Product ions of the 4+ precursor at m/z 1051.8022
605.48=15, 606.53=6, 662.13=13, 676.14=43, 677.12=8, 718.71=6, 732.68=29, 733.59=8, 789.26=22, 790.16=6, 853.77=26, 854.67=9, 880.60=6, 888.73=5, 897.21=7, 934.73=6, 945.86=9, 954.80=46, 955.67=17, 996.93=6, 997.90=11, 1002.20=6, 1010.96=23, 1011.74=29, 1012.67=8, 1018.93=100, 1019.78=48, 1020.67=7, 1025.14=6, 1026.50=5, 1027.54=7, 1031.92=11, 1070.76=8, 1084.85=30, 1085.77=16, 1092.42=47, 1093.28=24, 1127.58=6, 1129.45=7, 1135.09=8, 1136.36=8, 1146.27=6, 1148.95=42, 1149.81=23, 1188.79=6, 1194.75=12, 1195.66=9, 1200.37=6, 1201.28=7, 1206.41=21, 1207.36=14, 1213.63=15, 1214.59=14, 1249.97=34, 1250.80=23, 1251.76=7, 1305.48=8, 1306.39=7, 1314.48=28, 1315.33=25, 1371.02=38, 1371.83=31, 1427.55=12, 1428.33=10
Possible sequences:
1. [+229.1629]-LFDQFFGEHLLESDLFPASTSLSPFYLRPPSFLR with an M+1 precursor (almost certain)
Calculated mass: 4202.1720 Da
Explained intensity: 55%
Cleavages seen: 13 of 33
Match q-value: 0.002
Protein: Alpha-crystallin B chain (CRYAB, P02510)
Precursor neutral mass: 4203.180 Da (M+1 peak)
Ion assignments:
m/z 1018.93: y18++
m/z 1092.42: y19++
m/z 954.80: b14++
m/z 676.14: b9++
m/z 1148.95: y9 or y20++
m/z 1371.02: y24++
m/z 1249.97: y22++
m/z 1084.85: b7 or b16++
m/z 732.68: b10++
m/z 1314.48: y23++
m/z 853.77: b12++
m/z 789.26: b11++
m/z 1206.41: y21++
m/z 1213.63: b8
m/z 605.48: b3
m/z 1214.59: b8 iso1
m/z 1427.55: y25++
m/z 997.90: y26+++
m/z 897.21: b13++
m/z 1027.54: b6
m/z 606.53: b3 iso1
m/z 934.73: y16++
m/z 880.60: b5

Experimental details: The study covers Homo sapiens and Bos taurus. Sample details: material: eye lens; extract: tryptic peptides, high-pH reversed-phase fraction; fraction: 4. The enzyme used for digestion was trypsin. Instrument and fragmentation method: Orbitrap Fusion Lumos, CID. Fragment tolerance: 0.5 m/z.